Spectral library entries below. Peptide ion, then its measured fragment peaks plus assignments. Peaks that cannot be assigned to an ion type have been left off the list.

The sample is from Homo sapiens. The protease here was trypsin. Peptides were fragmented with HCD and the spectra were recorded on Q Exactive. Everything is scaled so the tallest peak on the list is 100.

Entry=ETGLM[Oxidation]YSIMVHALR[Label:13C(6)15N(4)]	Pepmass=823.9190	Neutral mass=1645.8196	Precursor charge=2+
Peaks
110.071 = 58 <imm. H>,
136.076 = 18 <imm. Y>,
143.118 = 27 <internal GL-28>,
171.112 = 22 <internal GL>,
185.127 = 43 <y1>,
261.124 = 20 <internal LM[Oxidation]>,
270.107 = 26 <b3-18>,
288.119 = 37 <b3>,
298.211 = 18 <y2>,
318.147 = 14 <internal GLM[Oxidation]>,
369.248 = 32 <y3>,
383.191 = 46 <b4-18>,
506.307 = 66 <y4>,
530.226 = 30 <b5-18>,
605.375 = 43 <y5>,
736.414 = 66 <y6>,
849.498 = 55 <y7>,
936.532 = 95 <y8>,
1099.592 = 100 <y9>,
1182.627 = 51 <y10-64>
//
Est. probability: 0.99